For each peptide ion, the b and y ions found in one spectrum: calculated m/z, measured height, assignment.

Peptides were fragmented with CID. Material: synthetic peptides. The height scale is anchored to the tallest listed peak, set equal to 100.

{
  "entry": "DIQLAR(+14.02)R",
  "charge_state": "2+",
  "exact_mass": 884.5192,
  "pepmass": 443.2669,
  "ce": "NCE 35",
  "mass": [175.119, 229.118, 265.182, 329.211, 357.177, 385.753, 416.273, 470.261, 529.357, 541.298, 711.415],
  "intensity": [7, 3, 1, 5, 5, 100, 2, 2, 2, 1, 8],
  "assignment": ["y1+", "b2+", "y4++", "y5++", "b3+", "y6++", "y3+", "b4+", "y4+", "b5+", "b6+"]
}

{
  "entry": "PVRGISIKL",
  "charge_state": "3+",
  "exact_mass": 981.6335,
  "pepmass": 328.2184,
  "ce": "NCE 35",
  "mass": [132.102, 177.118, 197.128, 205.629, 230.660, 260.197, 262.171, 287.202, 305.687, 315.713, 353.230, 362.229, 373.281, 393.763, 410.251, 426.277, 443.298, 460.313, 523.335, 610.367, 723.451],
  "intensity": [22, 3, 8, 4, 7, 10, 14, 2, 16, 1, 6, 5, 4, 29, 3, 22, 100, 19, 9, 9, 18],
  "assignment": ["y1+", "b3++", "b2+", "b4++", "y4++", "y2+", "b5++", "y5++", "b6++", "y6++", "b3+", "b7++", "y3+", "y7++", "b4+", "b8++", "y8++", "y4+", "b5+", "b6+", "b7+"]
}

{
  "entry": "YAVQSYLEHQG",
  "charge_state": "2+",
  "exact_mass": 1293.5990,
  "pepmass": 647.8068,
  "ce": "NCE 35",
  "mass": [204.098, 235.108, 292.145, 334.176, 341.157, 417.193, 462.235, 470.199, 481.222, 530.757, 546.261, 549.267, 566.275, 583.283, 610.291, 712.330, 746.347, 825.414, 833.379, 954.457, 961.437, 1060.506, 1091.516, 1131.543],
  "intensity": [4, 34, 2, 20, 26, 5, 26, 35, 13, 55, 8, 19, 17, 93, 32, 17, 37, 20, 100, 17, 68, 30, 13, 4],
  "assignment": ["y2+", "b2+", "y5++", "b3+", "y3+", "y7++", "b4+", "y4+", "y8++", "y9++", "b9++", "b5+", "y10++", "y5+", "b10++", "b6+", "y6+", "b7+", "y7+", "b8+", "y8+", "y9+", "b9+", "y10+"]
}

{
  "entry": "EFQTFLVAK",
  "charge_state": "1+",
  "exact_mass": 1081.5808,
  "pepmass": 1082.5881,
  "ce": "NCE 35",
  "mass": [317.218, 405.177, 430.302, 506.225, 577.371, 653.293, 678.419, 766.377, 806.477, 865.445, 936.483, 953.545],
  "intensity": [5, 6, 40, 11, 35, 40, 27, 100, 26, 100, 68, 61],
  "assignment": ["y3+", "b3+", "y4+", "b4+", "y5+", "b5+", "y6+", "b6+", "y7+", "b7+", "b8+", "y8+"]
}

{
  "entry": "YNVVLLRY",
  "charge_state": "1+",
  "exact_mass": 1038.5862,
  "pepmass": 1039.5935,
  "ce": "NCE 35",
  "mass": [338.182, 377.182, 451.266, 476.250, 564.350, 589.334, 663.419, 702.419, 762.487, 858.520, 876.530],
  "intensity": [1, 9, 1, 4, 3, 7, 2, 5, 3, 26, 100],
  "assignment": ["y2+", "b3+", "y3+", "b4+", "y4+", "b5+", "y5+", "b6+", "y6+", "b7+", "y7+"]
}

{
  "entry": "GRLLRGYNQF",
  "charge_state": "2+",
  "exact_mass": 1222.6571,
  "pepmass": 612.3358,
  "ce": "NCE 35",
  "mass": [214.130, 294.145, 298.703, 327.214, 392.690, 408.188, 408.746, 440.298, 449.233, 465.767, 505.775, 529.796, 571.251, 583.825, 596.399, 653.421, 784.374, 816.484, 897.458, 930.527, 1010.542],
  "intensity": [6, 4, 4, 8, 6, 12, 6, 10, 4, 26, 8, 100, 16, 6, 28, 4, 10, 8, 10, 4, 18],
  "assignment": ["b2+", "y2+", "b5++", "b3+", "y6++", "y3+", "b7++", "b4+", "y7++", "b8++", "y8++", "b9++", "y4+", "y9++", "b5+", "b6+", "y6+", "b7+", "y7+", "b8+", "y8+"]
}